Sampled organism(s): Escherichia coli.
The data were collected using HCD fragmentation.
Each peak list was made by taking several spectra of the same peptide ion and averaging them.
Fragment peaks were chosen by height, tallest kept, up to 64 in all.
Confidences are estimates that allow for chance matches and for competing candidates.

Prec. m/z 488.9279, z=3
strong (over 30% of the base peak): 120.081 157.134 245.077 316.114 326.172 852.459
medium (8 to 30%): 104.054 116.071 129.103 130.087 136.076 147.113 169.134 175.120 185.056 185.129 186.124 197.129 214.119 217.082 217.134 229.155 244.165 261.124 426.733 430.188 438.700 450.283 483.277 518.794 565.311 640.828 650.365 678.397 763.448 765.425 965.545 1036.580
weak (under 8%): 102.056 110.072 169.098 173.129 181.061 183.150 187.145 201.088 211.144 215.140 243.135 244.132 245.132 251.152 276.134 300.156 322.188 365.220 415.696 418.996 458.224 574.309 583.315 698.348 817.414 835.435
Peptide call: ALDEAISSIDKFR, probability 99%
Explained intensity: 56%
Bond coverage: 11 of 12
Identified fragments: 175.120 = y1+, 322.188 = y2+, 450.283 = y3+, 565.311 = y4+, 678.397 = y5+, 765.425 = y6+, 852.459 = y7+, 426.733 = y7++, 965.545 = y8+, 483.277 = y8++, 1036.580 = y9+, 518.794 = y9++, 583.315 = y10++, 640.828 = y11++, 185.129 = b2+, 300.156 = b3+, 217.134 = y3-NH3++, 835.435 = y7-NH3+, 574.309 = y10-H2O++, 157.134 = a2+, 201.088 = internal EA, 217.082 = internal DE-CO, 244.132 = internal DK, 245.077 = internal DE, 316.114 = internal DEA, 102.056 = imm. E, 120.081 = imm. F